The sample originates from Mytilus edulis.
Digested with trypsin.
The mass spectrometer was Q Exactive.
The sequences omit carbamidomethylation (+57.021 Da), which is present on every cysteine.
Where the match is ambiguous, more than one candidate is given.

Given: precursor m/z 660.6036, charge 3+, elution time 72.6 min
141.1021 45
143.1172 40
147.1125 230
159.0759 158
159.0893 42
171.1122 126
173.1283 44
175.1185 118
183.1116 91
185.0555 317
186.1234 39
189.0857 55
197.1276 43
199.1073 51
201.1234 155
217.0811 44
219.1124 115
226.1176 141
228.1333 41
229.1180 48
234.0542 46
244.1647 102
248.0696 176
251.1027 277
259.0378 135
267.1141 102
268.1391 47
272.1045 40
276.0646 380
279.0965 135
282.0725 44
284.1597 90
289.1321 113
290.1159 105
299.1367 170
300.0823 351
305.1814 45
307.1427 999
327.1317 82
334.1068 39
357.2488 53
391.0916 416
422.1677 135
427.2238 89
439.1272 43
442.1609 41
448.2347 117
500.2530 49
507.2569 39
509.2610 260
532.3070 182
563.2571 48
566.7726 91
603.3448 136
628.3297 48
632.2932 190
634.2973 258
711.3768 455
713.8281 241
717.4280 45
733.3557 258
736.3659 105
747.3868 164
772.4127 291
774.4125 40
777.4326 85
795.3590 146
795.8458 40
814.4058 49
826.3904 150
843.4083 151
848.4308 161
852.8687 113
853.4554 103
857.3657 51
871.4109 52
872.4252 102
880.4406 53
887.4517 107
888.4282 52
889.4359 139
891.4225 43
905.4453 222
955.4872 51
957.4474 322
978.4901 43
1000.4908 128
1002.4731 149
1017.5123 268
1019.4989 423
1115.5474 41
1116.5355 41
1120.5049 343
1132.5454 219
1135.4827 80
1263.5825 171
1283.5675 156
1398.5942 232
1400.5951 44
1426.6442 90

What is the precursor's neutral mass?
With 1.00728 as the proton mass, (m/z − 1.00728) × 3 = 1978.789 Da.

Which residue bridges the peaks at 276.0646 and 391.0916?
Gap 115.0270: aspartate (D), residue mass 115.0269.

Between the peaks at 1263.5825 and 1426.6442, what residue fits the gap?
Gap of 163.0617 observed, consistent with residue mass 163.0633 for tyrosine (Y).

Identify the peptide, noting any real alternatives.
DCDYYMDQRPTIDCK
Confidence: near certain, 99%
Other contenders: none in contention

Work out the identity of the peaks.
147.1125 = y_1; 248.0696 = a_2; 276.0646 = b_2; 289.1321 = y_2-H2O; 290.1159 = y_2-NH3; 307.1427 = y_2; 391.0916 = b_3; 422.1677 = y_3; 439.1272 = int(CDY); 442.1609 = int(DYY); 500.2530 = y_8-H2O^2; 509.2610 = y_8^2; 566.7726 = y_9^2; 632.2932 = y_10^2; 713.8281 = y_11^2; 733.3557 = y_6; 795.3590 = y_12^2; 852.8687 = y_13^2; 872.4252 = y_7-NH3; 1000.4908 = y_8-NH3; 1017.5123 = y_8; 1132.5454 = y_9; 1263.5825 = y_10; 1426.6442 = y_11
Apparently also in the isolation window: TSLNGTLADCIR, charge 2, m/z 660.83; its peaks: 175.1185 = y_1; 189.0857 = b_2; 448.2347 = y_3; 563.2571 = y_4; 634.2973 = y_5; 848.4308 = y_7; 905.4453 = y_8; 1019.4989 = y_9